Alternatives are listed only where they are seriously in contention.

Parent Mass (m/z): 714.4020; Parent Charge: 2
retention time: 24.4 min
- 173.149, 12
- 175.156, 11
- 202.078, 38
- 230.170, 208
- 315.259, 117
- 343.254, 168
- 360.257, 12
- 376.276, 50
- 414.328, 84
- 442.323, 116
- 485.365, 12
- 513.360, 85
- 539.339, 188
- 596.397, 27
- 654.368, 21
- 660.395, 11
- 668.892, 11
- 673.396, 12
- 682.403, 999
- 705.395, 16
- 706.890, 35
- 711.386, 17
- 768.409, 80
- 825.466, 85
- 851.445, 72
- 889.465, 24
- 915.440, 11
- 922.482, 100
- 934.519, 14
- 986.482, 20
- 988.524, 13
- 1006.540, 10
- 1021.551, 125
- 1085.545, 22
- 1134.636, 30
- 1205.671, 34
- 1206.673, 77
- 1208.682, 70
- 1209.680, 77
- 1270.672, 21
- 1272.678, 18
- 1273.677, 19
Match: [TMT6plex]-IVAM[Oxidation]GGDYK[TMT6plex] (0.99)
Modified residues: a TMT 6/10/11-plex tag on the N-terminus, oxidation on M4 and a TMT 6/10/11-plex tag on K9
Elemental formula: C58[13C]8H108N12[15N]2O18S
Share of listed intensity explained: 84%
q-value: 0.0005
Residues the ladder does not order: none
Matched peaks: 230.17 is intact tag, 315.26 is a(1), 343.25 is b(1), 376.28 is y(1), 414.33 is a(2), 442.32 is b(2), 485.37 is a(3), 513.36 is b(3), 539.34 is y(2), 596.40 is b(4)-CH4SO, 654.37 is y(3), 660.40 is b(4), 682.40 is prec-CH4SO^2, 705.40 is prec-H2O^2, 711.39 is y(4), 768.41 is y(5), 825.47 is b(7)-CH4SO, 851.45 is y(6)-CH4SO, 889.47 is b(7), 915.44 is y(6), 922.48 is y(7)-CH4SO, 986.48 is y(7), 988.52 is b(8)-CH4SO, 1021.55 is y(8)-CH4SO, 1085.55 is y(8)

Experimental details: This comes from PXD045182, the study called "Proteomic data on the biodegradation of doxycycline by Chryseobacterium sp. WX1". Sample source (organism): Chryseobacterium sp. P567. Sample conditions: strain: WX1; material: cells; time: 24 h; medium: doxycycline degradation medium. Digest: trypsin. Run on Orbitrap Exploris 480, fragmented with HCD.